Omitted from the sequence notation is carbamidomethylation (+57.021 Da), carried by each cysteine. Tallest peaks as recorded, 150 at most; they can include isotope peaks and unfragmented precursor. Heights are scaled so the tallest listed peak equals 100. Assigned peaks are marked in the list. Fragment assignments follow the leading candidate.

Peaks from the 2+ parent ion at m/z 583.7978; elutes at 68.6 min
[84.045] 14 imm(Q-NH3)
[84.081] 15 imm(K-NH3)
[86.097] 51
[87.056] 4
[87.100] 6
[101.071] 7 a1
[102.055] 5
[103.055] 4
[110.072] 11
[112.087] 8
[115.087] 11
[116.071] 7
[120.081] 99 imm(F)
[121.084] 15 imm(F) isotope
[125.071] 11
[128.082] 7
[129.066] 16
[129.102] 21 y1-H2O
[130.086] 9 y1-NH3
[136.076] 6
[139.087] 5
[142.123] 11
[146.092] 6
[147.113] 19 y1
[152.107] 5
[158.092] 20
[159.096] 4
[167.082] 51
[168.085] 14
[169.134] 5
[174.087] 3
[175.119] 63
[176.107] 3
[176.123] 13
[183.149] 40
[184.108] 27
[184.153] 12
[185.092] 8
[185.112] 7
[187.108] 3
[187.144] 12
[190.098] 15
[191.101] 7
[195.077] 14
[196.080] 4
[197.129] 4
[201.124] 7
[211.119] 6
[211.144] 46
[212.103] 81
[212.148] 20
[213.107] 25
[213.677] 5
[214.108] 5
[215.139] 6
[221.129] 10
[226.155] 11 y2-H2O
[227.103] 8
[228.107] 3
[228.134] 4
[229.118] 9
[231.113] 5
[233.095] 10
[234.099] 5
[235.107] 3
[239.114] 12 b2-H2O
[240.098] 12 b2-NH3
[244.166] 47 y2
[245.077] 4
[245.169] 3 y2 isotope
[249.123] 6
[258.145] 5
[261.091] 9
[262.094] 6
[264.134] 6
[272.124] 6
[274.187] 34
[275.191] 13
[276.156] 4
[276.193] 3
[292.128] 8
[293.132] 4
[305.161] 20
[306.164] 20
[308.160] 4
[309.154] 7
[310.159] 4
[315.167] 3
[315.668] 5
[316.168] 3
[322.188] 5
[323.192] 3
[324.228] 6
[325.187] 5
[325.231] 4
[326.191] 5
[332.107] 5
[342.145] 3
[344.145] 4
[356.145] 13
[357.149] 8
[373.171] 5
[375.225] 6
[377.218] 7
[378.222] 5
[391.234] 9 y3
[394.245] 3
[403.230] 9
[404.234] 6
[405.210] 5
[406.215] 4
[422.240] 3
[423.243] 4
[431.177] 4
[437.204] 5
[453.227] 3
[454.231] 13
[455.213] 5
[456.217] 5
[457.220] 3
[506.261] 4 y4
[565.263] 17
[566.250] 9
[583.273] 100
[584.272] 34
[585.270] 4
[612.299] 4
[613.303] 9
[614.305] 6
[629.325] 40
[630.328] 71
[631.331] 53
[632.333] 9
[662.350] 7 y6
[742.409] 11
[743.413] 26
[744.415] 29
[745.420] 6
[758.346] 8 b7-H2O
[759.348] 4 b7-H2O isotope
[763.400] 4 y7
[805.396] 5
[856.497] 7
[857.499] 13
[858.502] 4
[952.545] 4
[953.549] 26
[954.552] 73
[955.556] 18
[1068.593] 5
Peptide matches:
1) QQFTGVDFPK (0.90)
Modifications: none | Chemical formula: C54H79N13O16 | Calculated monoisotopic mass: 1165.5768 Da | Error: +3.7 ppm | Cleavage: one end was not made by the enzyme | Order not shown by the fragments: Q1-F3, G5-V6

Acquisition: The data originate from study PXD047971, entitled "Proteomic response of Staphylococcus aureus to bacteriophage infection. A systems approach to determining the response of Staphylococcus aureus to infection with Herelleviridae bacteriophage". The sample derives from Staphylococcus aureus. Recorded for this sample: strain: SA191REV (sequence type 239); material: cells; medium: LB. Peptides were generated by digestion with trypsin. Source instrument: Q Exactive HF.